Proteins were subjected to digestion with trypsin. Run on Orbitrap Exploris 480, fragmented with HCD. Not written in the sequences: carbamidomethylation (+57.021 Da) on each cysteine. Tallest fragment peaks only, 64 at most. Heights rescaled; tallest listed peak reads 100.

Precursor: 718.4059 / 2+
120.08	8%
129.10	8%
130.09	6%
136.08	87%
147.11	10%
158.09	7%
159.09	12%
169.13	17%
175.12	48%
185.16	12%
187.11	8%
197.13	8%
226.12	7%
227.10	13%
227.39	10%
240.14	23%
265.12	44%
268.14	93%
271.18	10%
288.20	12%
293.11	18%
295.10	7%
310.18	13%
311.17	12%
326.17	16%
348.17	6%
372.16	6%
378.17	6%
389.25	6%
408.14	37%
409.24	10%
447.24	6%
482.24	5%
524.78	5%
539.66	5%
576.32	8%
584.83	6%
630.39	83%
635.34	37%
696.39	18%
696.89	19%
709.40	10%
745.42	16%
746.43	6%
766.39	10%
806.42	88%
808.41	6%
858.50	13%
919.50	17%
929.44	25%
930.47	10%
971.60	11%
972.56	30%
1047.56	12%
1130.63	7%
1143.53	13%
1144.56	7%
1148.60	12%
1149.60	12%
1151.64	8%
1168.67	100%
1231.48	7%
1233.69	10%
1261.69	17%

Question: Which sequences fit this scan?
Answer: [-17.0265]-QRPVNLDLQTIR
Probability correct: 99%
Alternative assignments: -

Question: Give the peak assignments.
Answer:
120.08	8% [?]
129.10	8% [?]
130.09	6% [?]
136.08	87% [?]
147.11	10% [?]
158.09	7% [y1-NH3]
159.09	12% [?]
169.13	17% [internal PV-CO]
175.12	48% [y1]
185.16	12% [?]
187.11	8% [?]
197.13	8% [internal PV]
226.12	7% [?]
227.10	13% [?]
227.39	10% [?]
240.14	23% [a2]
265.12	44% [?]
268.14	93% [b2]
271.18	10% [y2-NH3]
288.20	12% [y2]
293.11	18% [?]
295.10	7% [?]
310.18	13% [?]
311.17	12% [internal PVN]
326.17	16% [?]
348.17	6% [b3-NH3]
372.16	6% [?]
378.17	6% [?]
389.25	6% [y3]
408.14	37% [?]
409.24	10% [?]
447.24	6% [?]
482.24	5% [?]
524.78	5% [?]
539.66	5% [?]
576.32	8% [y10-NH3^2]
584.83	6% [y10^2]
630.39	83% [y5]
635.34	37% [?]
696.39	18% [?]
696.89	19% [?]
709.40	10% [p-H2O^2]
745.42	16% [y6]
746.43	6% [?]
766.39	10% [?]
806.42	88% [b7]
808.41	6% [?]
858.50	13% [y7]
919.50	17% [b8]
929.44	25% [?]
930.47	10% [?]
971.60	11% [?]
972.56	30% [y8]
1047.56	12% [b9]
1130.63	7% [?]
1143.53	13% [?]
1144.56	7% [?]
1148.60	12% [b10]
1149.60	12% [b10 isotope]
1151.64	8% [y10-NH3]
1168.67	100% [y10]
1231.48	7% [?]
1233.69	10% [a11]
1261.69	17% [b11]

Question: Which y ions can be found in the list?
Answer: y1, y2, y3, y5, y6, y7, y8 and y10.